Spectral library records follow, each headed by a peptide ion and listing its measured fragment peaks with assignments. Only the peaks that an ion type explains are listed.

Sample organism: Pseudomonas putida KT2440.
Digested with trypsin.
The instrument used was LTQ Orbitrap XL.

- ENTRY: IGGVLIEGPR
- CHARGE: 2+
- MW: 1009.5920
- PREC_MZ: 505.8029
70.066: 14 = imm(P)
72.081: 16 = imm(V)
84.045: 4 = imm(E-H2O)
86.097: 100 = imm(L/I)
143.118: 2 = a2
171.112: 11 = b2
175.118: 4 = y1
228.134: 13 = b3
299.207: 13 = a4
327.201: 7 = b4
329.193: 7 = y3
458.237: 7 = y4
571.317: 12 = y5
684.400: 24 = y6
840.494: 4 = y8
897.511: 26 = y9
END
Est. probability: 99%

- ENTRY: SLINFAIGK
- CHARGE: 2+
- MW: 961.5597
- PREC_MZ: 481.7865
84.081: 7 = imm(K-NH3)
86.097: 81 = imm(L/I)
120.080: 3 = imm(F)
129.102: 14 = y1-H2O
147.112: 1 = y1
173.128: 100 = a2
201.123: 38 = b2
204.133: 14 = y2
228.134: 3 = internal IN
262.117: 1 = internal NF
317.217: 11 = y3
333.157: 8 = internal NFA
388.255: 5 = y4
446.238: 9 = internal INFA
535.321: 7 = y5
649.365: 25 = y6
762.450: 28 = y7
END
Est. probability: 99%